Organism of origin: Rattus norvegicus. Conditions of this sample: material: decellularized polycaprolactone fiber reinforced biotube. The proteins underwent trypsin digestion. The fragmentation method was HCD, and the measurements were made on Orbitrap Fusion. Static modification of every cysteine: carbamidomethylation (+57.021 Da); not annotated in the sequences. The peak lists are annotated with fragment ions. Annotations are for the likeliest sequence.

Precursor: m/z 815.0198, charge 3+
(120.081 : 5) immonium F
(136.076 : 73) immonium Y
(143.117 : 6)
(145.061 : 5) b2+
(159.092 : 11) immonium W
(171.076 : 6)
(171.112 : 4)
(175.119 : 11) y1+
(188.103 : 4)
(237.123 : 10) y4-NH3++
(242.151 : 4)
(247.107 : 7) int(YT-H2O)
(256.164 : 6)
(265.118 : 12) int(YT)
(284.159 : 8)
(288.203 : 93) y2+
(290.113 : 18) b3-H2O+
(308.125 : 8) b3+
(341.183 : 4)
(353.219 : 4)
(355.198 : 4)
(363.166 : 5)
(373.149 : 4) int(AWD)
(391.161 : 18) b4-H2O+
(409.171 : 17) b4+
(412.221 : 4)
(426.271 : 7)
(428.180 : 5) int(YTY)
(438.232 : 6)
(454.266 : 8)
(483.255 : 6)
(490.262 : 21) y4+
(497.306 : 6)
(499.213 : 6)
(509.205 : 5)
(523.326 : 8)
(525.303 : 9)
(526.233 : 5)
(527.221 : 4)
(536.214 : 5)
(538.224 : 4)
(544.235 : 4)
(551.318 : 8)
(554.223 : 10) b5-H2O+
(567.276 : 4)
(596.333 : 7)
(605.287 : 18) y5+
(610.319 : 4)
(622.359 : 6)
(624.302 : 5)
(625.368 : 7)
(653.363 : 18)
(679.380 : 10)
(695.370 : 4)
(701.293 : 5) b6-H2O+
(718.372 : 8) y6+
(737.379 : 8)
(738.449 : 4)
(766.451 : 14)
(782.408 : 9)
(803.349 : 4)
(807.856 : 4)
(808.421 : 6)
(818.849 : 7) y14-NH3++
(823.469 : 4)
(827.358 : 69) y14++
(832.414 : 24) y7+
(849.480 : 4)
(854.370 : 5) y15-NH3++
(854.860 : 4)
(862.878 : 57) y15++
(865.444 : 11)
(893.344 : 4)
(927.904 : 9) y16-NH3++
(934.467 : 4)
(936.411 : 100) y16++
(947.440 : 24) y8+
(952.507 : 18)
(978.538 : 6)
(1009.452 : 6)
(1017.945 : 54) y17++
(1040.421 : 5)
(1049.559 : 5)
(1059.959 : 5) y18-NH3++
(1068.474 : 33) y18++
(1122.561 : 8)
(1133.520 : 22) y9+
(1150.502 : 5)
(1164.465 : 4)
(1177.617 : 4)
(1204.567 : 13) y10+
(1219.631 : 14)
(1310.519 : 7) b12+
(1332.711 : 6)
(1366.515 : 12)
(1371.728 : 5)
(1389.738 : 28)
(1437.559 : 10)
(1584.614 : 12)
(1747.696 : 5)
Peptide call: GSYTYFAPSNEAWDNLDSDIR with a sodium ion in place of a proton (+21.982 Da); the site is not settled (0.90)
Observed mass: 2442.038 Da